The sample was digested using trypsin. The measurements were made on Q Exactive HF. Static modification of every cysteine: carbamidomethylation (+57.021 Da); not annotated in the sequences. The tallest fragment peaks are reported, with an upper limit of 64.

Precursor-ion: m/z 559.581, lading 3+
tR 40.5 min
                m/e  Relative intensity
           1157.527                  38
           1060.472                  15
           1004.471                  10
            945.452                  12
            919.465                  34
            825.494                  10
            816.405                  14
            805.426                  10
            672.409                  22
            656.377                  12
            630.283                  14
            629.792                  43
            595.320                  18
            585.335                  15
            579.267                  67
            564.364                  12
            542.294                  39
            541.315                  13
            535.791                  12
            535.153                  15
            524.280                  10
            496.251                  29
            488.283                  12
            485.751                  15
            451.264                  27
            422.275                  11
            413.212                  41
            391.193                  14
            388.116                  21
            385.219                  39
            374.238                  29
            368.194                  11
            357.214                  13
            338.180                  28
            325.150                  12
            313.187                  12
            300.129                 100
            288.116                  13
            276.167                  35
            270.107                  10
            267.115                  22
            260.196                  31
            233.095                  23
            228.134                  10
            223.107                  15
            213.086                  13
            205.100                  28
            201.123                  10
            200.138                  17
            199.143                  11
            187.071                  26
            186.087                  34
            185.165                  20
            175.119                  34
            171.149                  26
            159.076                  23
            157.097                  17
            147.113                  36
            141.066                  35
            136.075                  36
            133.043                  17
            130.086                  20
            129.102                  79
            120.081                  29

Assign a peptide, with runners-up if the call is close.
- ADTMTPDECAYFKK, 0.99

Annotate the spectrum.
{"120.081": "Imm-F", "129.102": "y1-H2O", "130.086": "y1-NH3", "133.043": "Imm-C(cam)", "136.075": "Imm-Y", "147.113": "y1", "159.076": "a2", "187.071": "b2", "270.107": "b3-H2O", "288.116": "b3", "422.275": "y3", "579.267": "y9(2+)", "585.335": "y4", "629.792": "y10(2+)", "656.377": "y5", "816.405": "y6", "945.452": "y7", "1060.472": "y8", "1157.527": "y9"}

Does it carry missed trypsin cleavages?
Missed cleavages: 1; C-terminal to K13.

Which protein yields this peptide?
Septin-type G domain-containing protein (A0A7M7QG92), residues 427 to 440; the same sequence is also encoded elsewhere (other genes: 9).

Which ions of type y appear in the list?
y1, y3, y4, y5, y6, y7, y8, y9 and y10.